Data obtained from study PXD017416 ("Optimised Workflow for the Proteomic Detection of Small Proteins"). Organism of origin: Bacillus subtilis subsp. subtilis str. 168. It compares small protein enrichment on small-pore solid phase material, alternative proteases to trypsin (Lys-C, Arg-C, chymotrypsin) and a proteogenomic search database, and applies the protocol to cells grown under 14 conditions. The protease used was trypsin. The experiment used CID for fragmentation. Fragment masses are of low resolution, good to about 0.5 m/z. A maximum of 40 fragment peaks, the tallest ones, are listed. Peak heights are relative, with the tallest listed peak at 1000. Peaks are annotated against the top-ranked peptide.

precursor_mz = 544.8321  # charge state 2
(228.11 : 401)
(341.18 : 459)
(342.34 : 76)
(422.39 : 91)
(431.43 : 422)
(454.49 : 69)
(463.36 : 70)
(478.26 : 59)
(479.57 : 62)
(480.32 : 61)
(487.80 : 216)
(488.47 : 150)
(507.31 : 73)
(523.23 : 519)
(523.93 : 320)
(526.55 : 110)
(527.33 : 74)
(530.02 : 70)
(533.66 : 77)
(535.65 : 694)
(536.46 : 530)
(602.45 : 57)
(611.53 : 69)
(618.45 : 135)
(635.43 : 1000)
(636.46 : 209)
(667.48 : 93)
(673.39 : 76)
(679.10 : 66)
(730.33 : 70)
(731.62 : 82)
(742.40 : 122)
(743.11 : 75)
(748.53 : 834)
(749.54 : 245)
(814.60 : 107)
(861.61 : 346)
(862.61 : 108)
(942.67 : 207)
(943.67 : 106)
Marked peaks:
| m/z | ion |
|---|---|
| 422.39 | y3 |
| 635.43 | y5 |
| 748.53 | y6 |
| 861.61 | y7 |
| 431.43 | y7++ |
| 487.80 | y8++ |
| 228.11 | b2 |
| 341.18 | b3 |
| 454.49 | b4 |
| 667.48 | b6 |
| 814.60 | b7 |
| 942.67 | b8 |
| 618.45 | y5-NH3 |
| 535.65 | precursor-H2O++ |
| 636.46 | y5 isotope |
| 749.54 | y6 isotope |
| 862.61 | y7 isotope |
| 943.67 | b8 isotope |
Shortlist:
#1 (+43.01)-AILIGRFQK (85%)
PTMs: carbamylation on the N-terminus | Chemical formula: C50H85N15O12 | Intensity explained: 67% | Backbone bonds with an ion: 7 of 8 | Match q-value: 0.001 | Organism: Bacillus subtilis | Measured neutral mass: 1087.650 Da | Residues the ladder does not order: G5-R6